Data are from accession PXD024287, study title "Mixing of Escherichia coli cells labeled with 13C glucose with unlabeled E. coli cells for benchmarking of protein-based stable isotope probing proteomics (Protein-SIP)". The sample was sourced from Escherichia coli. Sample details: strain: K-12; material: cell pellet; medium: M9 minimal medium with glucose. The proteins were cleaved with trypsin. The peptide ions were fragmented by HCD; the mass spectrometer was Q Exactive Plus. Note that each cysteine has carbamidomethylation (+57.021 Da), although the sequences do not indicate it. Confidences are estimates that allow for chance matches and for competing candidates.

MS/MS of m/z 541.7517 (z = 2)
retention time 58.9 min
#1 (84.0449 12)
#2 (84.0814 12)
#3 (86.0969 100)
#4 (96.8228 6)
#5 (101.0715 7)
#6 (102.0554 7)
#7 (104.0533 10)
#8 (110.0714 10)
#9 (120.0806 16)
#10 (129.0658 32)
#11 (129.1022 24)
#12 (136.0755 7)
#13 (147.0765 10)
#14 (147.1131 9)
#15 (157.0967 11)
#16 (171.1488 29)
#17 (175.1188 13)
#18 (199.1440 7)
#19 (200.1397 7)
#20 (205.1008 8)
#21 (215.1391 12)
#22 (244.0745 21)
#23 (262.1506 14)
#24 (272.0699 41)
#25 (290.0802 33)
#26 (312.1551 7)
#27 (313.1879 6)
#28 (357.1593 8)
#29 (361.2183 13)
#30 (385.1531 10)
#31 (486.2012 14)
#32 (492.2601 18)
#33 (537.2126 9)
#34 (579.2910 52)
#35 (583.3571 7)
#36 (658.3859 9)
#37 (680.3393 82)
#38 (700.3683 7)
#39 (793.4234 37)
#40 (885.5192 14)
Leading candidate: ECITSMVSR
Est. probability: 99%
Not ruled out: none
Mods: only the fixed ones
Elemental formula: C42H75N13O16S2
Precursor error: -0.7 ppm
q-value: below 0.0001
Species: Escherichia coli
Order taken from the database: E1-C2
Peak annotations:
84.0449 → Imm-E-H2O
86.0969 → Imm-L/I
102.0554 → a1
104.0533 → Imm-M
175.1188 → y1
215.1391 → internal-IT
262.1506 → y2
272.0699 → b2-H2O
290.0802 → b2
361.2183 → y3
385.1531 → b3-H2O
486.2012 → b4-H2O
492.2601 → y4
579.2910 → y5
680.3393 → y6
793.4234 → y7